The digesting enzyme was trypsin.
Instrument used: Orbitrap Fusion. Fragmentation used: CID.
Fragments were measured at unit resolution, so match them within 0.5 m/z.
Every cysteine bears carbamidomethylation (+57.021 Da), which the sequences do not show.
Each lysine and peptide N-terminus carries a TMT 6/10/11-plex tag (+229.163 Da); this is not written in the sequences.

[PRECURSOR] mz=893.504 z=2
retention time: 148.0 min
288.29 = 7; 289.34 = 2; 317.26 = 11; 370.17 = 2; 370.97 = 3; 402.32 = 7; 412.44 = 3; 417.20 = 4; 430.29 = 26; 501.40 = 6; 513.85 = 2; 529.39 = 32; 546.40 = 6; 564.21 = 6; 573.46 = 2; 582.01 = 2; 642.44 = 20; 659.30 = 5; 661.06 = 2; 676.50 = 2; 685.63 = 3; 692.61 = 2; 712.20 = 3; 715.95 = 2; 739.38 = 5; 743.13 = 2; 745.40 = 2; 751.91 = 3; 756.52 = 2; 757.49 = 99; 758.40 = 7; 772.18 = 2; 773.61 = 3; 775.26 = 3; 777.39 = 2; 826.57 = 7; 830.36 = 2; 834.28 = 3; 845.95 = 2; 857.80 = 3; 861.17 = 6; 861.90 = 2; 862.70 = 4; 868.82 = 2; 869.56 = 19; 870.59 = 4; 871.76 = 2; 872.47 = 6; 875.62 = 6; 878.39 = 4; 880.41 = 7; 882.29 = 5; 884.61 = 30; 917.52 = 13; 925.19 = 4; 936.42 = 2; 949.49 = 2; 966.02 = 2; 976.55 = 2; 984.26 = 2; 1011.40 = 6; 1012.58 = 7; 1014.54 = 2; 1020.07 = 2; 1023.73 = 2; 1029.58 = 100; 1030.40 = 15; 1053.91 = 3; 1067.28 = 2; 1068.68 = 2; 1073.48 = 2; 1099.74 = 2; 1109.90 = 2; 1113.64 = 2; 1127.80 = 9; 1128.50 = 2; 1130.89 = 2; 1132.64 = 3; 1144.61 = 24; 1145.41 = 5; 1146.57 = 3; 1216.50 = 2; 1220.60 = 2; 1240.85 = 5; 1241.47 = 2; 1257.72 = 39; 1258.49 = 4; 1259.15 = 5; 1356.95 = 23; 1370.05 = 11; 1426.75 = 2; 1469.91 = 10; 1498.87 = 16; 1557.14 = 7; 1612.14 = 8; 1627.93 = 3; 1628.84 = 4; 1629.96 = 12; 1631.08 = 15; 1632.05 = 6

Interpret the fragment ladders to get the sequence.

Converting the precursor at m/z 893.504 (2+) to neutral mass gives 1784.993 Da.

y ions, from the C-terminus, starting at water plus a proton (19.018):
y2 288.29: +269.27 = a gap that fits L/I + R (order open)
y3 417.20: +128.91 = E
y4 546.40: +129.20 = E
y5 659.30: +112.90 = L/I
y7 869.56: +210.26 = a gap that fits L/I + P (order open)
y8 1029.58: +160.02 = C(+57.02)
y9 1144.61: +115.03 = D
y10 1257.72: +113.11 = L/I
y11 1356.95: +99.23 = V
y12 1469.91: +112.96 = L/I
Mass difference, last y ion to MH+: 316.09 = S with the terminal +229.16

b series, reading in from the N-terminus, initial value a proton (1.007):
b1 317.26: +316.25 = S with the terminal +229.16
b2 430.29: +113.03 = L/I
b3 529.39: +99.10 = V
b5 757.49: +228.10 = a gap that fits D + L/I, or E + V, or M + P, or N + N (order open)
b6 917.52: +160.03 = C(+57.02)
b7 1014.54: +97.02 = P
b8 1127.80: +113.26 = L/I
b9 1240.85: +113.05 = L/I
b11 1498.87: +258.02 = a mass that would fit E + E
The last b ion falls 269.12 short of MH+ minus water, which corresponds to a gap that fits L/I + R (order open)

So far the sequence reads SLVLDCPLLEE[gap 269.27], with masses in place of the unread parts. Each L may be isoleucine.

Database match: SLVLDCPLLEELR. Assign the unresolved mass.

LR weighs 269.185, for the gap of 269.27.
Peptide mass: 1784.991 Da (calculated).

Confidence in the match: almost certain
Assigned peaks:
y2: 288.29
y3: 417.20
y4: 546.40
y5: 659.30
y7: 869.56
y8: 1029.58
y9: 1144.61
y10: 1257.72
y11: 1356.95
y12: 1469.91
b1: 317.26
b2: 430.29
b3: 529.39
b5: 757.49
b6: 917.52
b7: 1014.54
b8: 1127.80
b9: 1240.85
b11: 1498.87
y8-NH3: 1012.58
b2-H2O: 412.44
a2: 402.32
a3: 501.40
b4 or y5-NH3: 642.44
prec-H2O++: 884.61
b5 M+1: 758.40
y7 M+1: 870.59
y8 M+1: 1030.40